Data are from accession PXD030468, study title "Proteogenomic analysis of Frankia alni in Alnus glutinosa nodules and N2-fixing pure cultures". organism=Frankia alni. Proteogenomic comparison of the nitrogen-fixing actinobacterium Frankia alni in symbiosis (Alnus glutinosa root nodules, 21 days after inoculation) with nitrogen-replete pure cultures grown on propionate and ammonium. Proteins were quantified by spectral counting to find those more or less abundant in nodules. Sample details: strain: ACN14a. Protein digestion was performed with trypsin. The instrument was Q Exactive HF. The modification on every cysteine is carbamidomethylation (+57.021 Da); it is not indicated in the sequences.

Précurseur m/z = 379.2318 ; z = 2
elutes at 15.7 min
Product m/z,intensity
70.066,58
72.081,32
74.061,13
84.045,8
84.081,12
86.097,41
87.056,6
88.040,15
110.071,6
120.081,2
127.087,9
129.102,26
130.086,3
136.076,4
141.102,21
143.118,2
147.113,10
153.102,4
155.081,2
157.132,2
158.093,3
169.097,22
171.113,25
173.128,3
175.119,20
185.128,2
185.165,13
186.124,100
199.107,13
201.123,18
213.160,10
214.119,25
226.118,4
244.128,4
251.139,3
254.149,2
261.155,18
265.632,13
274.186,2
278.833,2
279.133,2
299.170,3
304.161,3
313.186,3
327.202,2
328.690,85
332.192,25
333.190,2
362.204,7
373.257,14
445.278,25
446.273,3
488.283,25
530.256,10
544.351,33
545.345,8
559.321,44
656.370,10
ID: NVVLANK
Assignment confidence: 95%
Modifications: none; Molecular formula: C33H60N10O10; Calculated monoisotopic mass: 756.4494 Da; Precursor mass error: -0.4 ppm; Share of listed intensity explained: 41%; Backbone bonds with an ion: 5 of 6; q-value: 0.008; Protein match: Chaperonin GroEL 3 (groEL3, Q0RBS5); Taxon: Frankia alni; Neutral mass: 756.449 Da; Residues whose order the peaks leave open: N1-V2
Marked peaks:
V immonium	72.081
K-NH3 immonium	84.081
L/I immonium	86.097
a1+	87.056
y1-H2O+	129.102
y1-NH3+	130.086
y1+	147.113
a2+	186.124
b2+	214.119
y2-NH3+	244.128
y2+	261.155
LAN internal	299.170
b3+	313.186
y3+	332.192
y4+	445.278
y5+	544.351